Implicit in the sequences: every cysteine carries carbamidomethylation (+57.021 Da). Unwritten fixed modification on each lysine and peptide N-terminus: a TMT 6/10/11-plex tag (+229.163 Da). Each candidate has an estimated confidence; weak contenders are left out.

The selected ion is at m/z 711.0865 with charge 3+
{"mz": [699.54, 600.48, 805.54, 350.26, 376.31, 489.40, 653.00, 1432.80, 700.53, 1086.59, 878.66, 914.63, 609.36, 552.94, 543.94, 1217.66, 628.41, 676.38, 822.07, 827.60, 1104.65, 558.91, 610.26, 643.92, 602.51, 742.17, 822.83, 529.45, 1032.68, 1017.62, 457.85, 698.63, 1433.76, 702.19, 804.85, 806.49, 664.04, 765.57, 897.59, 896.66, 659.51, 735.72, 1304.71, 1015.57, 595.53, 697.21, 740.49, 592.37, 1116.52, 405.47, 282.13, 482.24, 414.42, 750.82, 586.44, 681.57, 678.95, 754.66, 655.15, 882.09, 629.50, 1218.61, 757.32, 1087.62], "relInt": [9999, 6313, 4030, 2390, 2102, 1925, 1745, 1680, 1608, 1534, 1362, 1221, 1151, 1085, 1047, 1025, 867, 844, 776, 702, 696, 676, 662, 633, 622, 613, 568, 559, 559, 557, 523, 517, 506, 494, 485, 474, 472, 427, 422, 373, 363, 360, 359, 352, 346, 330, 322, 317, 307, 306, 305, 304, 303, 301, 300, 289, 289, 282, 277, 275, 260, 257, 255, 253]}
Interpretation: SVIFEPDSISQPIIK, 99%
Mods: only the fixed ones; Calculated mass: 2130.2342 Da; Precursor mass error: +1.6 ppm; Organism: Homo sapiens; Precursor neutral mass: 2130.238 Da; Order taken from the database: S1-I3, P6-D7
Fragment matches: 376.31 is y(1), 489.40 is y(2), 602.51 is y(3), 699.54 is y(4), 350.26 is y(4)^2, 827.60 is y(5), 414.42 is y(5)^2, 914.63 is y(6), 457.85 is y(6)^2, 664.04 is y(10)^2, 529.45 is b(3), 676.38 is b(4), 805.54 is b(5), 1017.62 is b(7), 1104.65 is b(8), 552.94 is b(8)^2, 1217.66 is b(9), 609.36 is b(9)^2, 1304.71 is b(10), 653.00 is b(10)^2, 1432.80 is b(11), 765.57 is b(12)^2, 822.07 is b(13)^2, 878.66 is b(14)^2, 681.57 is y(4)-18, 896.66 is y(6)-18, 897.59 is y(6)-17, 1086.59 is b(8)-18, 543.94 is b(8)-18^2, 600.48 is b(9)-18^2, 643.92 is b(10)-18^2, 700.53 is y(4) isotope, 806.49 is b(5) isotope, 1087.62 is b(8)-18 isotope, 1218.61 is b(9) isotope, 1433.76 is b(11) isotope

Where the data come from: The sample material stems from Homo sapiens. Cleavage enzyme: trypsin. Measured on Orbitrap Fusion Lumos (CID). Fragment masses are of low resolution, good to about 0.5 m/z.